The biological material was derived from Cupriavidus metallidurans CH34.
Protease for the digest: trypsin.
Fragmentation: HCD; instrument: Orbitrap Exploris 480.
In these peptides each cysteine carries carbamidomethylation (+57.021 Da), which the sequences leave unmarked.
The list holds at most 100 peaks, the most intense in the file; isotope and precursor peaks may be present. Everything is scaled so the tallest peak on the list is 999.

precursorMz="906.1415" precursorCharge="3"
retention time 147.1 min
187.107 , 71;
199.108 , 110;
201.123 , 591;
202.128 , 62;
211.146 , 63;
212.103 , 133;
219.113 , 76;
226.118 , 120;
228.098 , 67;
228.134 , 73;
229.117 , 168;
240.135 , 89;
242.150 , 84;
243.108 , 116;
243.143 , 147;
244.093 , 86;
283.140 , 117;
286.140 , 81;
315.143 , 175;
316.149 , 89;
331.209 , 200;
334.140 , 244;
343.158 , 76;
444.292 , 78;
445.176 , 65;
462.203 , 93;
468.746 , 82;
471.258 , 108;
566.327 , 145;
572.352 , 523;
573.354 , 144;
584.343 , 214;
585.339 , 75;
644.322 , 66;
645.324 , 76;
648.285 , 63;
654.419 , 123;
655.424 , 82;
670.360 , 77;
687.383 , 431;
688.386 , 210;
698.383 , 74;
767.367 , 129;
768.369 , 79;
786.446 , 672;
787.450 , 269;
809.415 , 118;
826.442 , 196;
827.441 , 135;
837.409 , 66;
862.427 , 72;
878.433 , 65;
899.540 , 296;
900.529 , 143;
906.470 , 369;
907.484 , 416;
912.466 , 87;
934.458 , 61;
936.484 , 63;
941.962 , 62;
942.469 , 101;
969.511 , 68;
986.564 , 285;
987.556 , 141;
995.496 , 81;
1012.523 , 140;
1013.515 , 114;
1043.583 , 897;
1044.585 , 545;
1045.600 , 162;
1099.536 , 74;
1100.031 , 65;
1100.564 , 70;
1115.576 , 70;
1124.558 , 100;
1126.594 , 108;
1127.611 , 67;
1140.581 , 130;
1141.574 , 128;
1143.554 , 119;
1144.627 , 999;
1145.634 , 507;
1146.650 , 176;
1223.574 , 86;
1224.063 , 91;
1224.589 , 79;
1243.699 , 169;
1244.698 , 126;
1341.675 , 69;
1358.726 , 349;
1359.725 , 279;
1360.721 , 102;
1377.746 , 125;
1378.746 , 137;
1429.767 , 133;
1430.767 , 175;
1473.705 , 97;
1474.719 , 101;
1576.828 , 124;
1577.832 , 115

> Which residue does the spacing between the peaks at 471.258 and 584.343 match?
It works out to 113.085, which fits leucine or isoleucine (L/I) (residue mass 113.084).

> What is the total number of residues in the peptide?
A total of 24 residues.

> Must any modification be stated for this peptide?
No, none.

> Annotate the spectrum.
1144.627: y11 | 1043.583: y10 | 786.446: y7 | 201.123: a2 | 1044.585: y10 iso1 | 572.352: y5 | 1145.634: y11 iso1 | 687.383: y6 | 1358.726: y13 | 899.540: y8 | 986.564: y9 | 1359.725: y13 iso1 | 787.450: y7 iso1 | 334.140: internal FAD | 584.343: b5 | 688.386: y6 iso1 | 331.209: y3 | 826.442: b7 | 1430.767: y14 iso1 | 315.143: internal QW | 1243.699: y12 | 229.117: b2 | 243.143: internal NK | 566.327: b5-18 | 573.354: y5 iso1 | 1012.523: b8 | 827.441: b7 iso1 | 1429.767: y14 | 1140.581: b9 | 1141.574: b9 iso1 | 1244.698: y12 iso1 | 1576.828: y15 | 809.415: b7-17 | 243.108: internal NQ | 1577.832: y15 iso1 | 471.258: b4 | 1360.721: y13 iso2 | 1474.719: b12 iso1 | 1473.705: b12 | 316.149: internal DVT | 244.093: internal DQ | 242.150: internal QL | 995.496: b8-17 | 286.140: internal ADV | 444.292: y4 | 670.360: y6-17 | 219.113: internal FA | 343.158: b3 | 698.383: b6 | 228.134: internal LN | 1341.675: b11-17 | 1127.611: y11-17 | 644.322: b10(2+) | 837.409: b14(2+) | 202.128: a2 iso1

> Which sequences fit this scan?
1) DLNKLNQWQFADVTGSLVDQLGVR (confidence 99%)

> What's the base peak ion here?
m/z: 1144.627 | Ion: y11 | Description: the last 11 residues (TGSLVDQLGVR), charge 1+

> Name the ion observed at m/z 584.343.
mz=584.343; ion=b5; description=the first 5 residues (DLNKL), charge 1+

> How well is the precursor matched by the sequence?
theoretical_mz=906.1400; error=+1.7 ppm.